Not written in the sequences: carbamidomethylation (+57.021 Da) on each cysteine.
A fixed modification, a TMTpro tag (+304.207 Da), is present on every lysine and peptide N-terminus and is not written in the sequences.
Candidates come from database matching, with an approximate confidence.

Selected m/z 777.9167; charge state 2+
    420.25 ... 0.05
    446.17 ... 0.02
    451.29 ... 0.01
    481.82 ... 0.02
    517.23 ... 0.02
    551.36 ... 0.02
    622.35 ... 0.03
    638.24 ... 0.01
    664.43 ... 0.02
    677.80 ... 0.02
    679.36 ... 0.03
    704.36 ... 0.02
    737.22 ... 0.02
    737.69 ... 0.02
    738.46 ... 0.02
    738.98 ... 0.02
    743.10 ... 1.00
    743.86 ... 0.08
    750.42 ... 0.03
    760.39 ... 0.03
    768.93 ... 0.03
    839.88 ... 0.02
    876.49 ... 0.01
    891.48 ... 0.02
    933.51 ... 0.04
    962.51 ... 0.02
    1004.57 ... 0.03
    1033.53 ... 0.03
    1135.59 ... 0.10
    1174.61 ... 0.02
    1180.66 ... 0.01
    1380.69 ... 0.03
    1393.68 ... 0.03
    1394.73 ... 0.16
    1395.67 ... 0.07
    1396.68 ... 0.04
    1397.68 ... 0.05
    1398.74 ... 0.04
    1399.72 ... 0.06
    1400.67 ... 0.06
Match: DMAGVLAAFAER [confident, 99%]
PTMs: only the fixed ones
Formula: C62[13C]7H112N16[15N]2O20S
Protein: Trehalose synthase (KY5_0700, A0A291Q2I5)
Location: 261-272
Species: Streptomyces formicae
Fragment matches: 420.25: b1 | 622.35: b3 | 679.36: b4 | 750.42: a5 | 768.93: precursor-18^2 | 891.48: b6 | 933.51: y9 | 962.51: b7 | 1004.57: y10 | 1033.53: b8 | 1135.59: y11 | 1180.66: b9 | 1380.69: b11

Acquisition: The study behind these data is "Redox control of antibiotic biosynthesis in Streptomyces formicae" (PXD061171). The specimen is from Streptomyces formicae. Sample details: material: whole-cell biomass; medium: SFM agar; time: 5 days growth. The sample was digested using trypsin. Peptides were fragmented with CID and the spectra were recorded on Orbitrap Eclipse. Low-resolution MS/MS; allow 0.5 m/z on fragment masses.